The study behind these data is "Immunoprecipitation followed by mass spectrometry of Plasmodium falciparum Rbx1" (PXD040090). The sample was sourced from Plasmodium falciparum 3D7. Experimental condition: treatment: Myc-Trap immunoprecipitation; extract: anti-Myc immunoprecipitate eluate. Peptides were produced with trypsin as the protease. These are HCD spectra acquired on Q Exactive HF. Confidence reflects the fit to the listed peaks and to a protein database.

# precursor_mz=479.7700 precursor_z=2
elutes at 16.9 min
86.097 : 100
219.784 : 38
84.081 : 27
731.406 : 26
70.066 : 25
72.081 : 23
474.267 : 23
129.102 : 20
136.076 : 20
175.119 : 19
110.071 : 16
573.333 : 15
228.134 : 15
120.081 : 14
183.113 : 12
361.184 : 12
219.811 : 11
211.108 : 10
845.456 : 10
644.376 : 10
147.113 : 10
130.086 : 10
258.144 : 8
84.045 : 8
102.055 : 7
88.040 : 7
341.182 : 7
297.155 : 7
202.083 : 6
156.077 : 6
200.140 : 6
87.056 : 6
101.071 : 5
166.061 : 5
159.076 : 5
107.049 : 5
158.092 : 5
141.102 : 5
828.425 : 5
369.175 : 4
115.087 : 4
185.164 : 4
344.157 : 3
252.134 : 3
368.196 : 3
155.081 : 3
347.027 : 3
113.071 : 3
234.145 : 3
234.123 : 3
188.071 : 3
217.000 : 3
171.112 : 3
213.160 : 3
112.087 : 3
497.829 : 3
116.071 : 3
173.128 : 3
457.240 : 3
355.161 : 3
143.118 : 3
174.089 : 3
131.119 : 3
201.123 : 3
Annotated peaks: 175.119 -> y1 +R; 361.184 -> y3 +GE; 474.267 -> y4 +I; 573.333 -> y5 +V; 644.376 -> y6 +A; 731.406 -> y7 +S; 845.456 -> y8 +N; 228.134 -> b2 +LN; 158.092 -> y1-NH3; 344.157 -> y3-NH3; 457.240 -> y4-NH3; 828.425 -> y8-NH3; 211.108 -> b2-NH3; 297.155 -> b3-H2O; 368.196 -> b4-H2O; 369.175 -> b4-NH3; 200.140 -> a2; 143.118 -> int. AV-CO; 159.076 -> int. SA; 171.112 -> int. AV; 174.089 -> int. NS-CO; 185.164 -> int. VI-CO; 202.083 -> int. NS; 213.160 -> int. VI; 258.144 -> int. SAV; 72.081 -> Imm-V; 84.045 -> Imm-E-H2O; 86.097 -> Imm-L/I; 87.056 -> Imm-N; 102.055 -> Imm-E; 112.087 -> Imm-R-NH3
Matches:
#1 LNSAVIGER (0.99)
Modified residues: none; Elemental formula: C40H71N13O14; Error: +1.1 ppm; Explained intensity: 55%; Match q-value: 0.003; Measured neutral mass: 957.525 Da; Specificity: one end was not made by the enzyme; Order not shown by the fragments: G7-E8